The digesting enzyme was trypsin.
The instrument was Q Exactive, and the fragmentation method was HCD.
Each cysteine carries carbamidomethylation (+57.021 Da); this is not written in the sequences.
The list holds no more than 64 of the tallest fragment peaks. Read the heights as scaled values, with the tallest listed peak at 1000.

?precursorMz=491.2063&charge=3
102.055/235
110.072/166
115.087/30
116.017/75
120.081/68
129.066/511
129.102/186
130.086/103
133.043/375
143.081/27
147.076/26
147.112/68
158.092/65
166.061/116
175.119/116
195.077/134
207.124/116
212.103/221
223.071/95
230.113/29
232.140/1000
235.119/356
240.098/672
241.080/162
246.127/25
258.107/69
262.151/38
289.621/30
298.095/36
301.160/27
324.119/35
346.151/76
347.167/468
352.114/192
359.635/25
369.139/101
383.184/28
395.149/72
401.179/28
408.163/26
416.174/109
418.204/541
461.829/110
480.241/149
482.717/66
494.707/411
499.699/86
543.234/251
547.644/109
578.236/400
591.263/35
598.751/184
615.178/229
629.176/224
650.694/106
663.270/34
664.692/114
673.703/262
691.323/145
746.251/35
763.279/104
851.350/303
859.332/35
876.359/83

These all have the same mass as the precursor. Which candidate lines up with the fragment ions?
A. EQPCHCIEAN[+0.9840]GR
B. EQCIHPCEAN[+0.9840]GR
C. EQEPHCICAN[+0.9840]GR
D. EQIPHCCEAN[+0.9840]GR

Option C. The b and y ion matches total 5 for A, 5 for B, 11 for C and 5 for D.

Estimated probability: 0.99
Fragment annotation: 102.06 a1, 110.07 Imm-H, 133.04 Imm-C(cam), 158.09 y1-NH3, 175.12 y1, 207.12 internal-PH-CO, 230.11 a2, 232.14 y2, 235.12 internal-PH, 240.10 b2-H2O, 241.08 b2-NH3, 258.11 b2, 289.62 y5^2, 298.10 internal-HC, 347.17 y3, 369.14 b3-H2O, 395.15 internal-PHC, 401.18 y4-NH3, 418.20 y4, 494.71 y8^2, 543.23 y9^2, 578.24 y5, 598.75 y10-H2O^2, 663.27 y11-NH3^2, 691.32 y6, 763.28 b6-H2O, 851.35 y7, 876.36 b7-H2O